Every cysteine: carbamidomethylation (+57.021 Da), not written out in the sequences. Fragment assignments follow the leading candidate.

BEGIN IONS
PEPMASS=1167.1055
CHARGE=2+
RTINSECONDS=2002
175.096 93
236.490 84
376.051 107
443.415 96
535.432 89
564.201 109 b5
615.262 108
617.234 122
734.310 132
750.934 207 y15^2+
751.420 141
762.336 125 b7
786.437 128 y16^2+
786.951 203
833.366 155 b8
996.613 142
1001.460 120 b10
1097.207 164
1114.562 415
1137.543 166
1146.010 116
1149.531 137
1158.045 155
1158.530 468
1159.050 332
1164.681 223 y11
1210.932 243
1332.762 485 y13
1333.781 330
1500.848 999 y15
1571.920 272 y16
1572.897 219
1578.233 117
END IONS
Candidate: FGQ[+0.9840]DDVVAPAPAPAPAPVVETKR - 55%

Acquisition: Digestion protease: trypsin. The peptide ions were fragmented by HCD; the mass spectrometer was LTQ Orbitrap Elite.